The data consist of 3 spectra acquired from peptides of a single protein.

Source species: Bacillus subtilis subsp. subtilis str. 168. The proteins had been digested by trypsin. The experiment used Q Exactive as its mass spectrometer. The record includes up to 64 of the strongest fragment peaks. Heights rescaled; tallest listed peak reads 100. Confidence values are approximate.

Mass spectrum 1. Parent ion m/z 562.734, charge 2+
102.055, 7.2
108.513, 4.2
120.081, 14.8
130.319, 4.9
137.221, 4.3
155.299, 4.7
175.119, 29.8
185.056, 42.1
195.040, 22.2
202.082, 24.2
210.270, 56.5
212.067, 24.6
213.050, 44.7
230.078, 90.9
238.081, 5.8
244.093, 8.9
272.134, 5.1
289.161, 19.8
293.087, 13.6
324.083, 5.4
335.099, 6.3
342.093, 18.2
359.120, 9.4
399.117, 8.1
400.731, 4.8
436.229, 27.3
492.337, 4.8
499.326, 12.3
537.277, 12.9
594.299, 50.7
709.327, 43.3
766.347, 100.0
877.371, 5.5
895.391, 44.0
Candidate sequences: {"DNEGN[Deamidated]GTFNR": "99%"}
Peak annotations: {"y7": 766.347, "b2": 230.078, "y5": 594.299, "b2-NH3": 213.050, "y8": 895.391, "y6": 709.327, "y1": 175.119, "y3": 436.229, "b2-H2O": 212.067, "a2": 202.082, "y2": 289.161, "b3-NH3": 342.093, "imm(F)": 120.081, "y4": 537.277, "b3": 359.120, "internal-NE": 244.093, "b4-NH3": 399.117, "imm(E)": 102.055, "y8-H2O": 877.371, "y2-NH3": 272.134}

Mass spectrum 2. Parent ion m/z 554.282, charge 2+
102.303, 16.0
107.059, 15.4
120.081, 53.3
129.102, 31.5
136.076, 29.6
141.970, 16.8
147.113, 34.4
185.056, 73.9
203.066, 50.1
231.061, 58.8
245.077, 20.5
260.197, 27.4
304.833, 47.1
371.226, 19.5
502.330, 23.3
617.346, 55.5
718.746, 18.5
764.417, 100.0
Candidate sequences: {"DDLFDELLK": "99%"}
Peak annotations: {"y6": 764.417, "b2": 231.061, "y5": 617.346, "imm(F)": 120.081, "a2": 203.066, "y1": 147.113, "y1-H2O": 129.102, "y2": 260.197, "internal-DE": 245.077}

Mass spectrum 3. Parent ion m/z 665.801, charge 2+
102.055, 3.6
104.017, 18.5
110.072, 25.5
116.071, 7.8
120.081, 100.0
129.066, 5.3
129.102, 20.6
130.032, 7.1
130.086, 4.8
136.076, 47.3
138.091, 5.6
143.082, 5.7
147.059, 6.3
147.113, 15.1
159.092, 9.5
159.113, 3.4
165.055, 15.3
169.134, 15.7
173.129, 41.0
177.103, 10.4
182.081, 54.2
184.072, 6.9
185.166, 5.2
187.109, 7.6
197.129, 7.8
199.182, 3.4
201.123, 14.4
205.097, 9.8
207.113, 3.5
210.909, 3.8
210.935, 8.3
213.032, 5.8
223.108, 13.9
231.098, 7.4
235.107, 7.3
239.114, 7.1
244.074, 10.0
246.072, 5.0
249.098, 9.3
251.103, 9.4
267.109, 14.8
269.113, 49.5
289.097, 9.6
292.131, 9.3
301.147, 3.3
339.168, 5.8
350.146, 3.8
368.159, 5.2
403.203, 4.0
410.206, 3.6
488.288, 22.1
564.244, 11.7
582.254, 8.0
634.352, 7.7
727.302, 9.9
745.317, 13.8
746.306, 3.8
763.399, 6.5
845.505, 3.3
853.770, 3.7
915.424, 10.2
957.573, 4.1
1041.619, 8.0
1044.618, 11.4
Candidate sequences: {"EHTVDYIGFSY": "99%"}
Peak annotations: {"imm(F)": 120.081, "y1": 182.081, "y2": 269.113, "imm(Y)": 136.076, "internal-TV-CO": 173.129, "imm(H)": 110.072, "b2": 267.109, "internal-TV": 201.123, "b6": 745.317, "b5-H2O": 564.244, "internal-GF-CO": 177.103, "b8": 915.424, "b6-H2O": 727.302, "internal-GF": 205.097, "y2-H2O": 251.103, "internal-GFS": 292.131, "b2-H2O": 249.098, "b5": 582.254, "internal-FS": 235.107, "a2": 239.114, "b3": 368.159, "b3-H2O": 350.146, "a1": 102.055, "internal-FS-CO": 207.113}

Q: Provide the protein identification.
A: Aryl-phospho-beta-D-glucosidase BglH (bglH, P40740).

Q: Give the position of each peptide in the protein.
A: DDLFDELLK (110-118), EHTVDYIGFSY (296-306), DNEGNGTFNR (440-449).

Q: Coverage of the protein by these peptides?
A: 6%, that is 30 of 469 residues.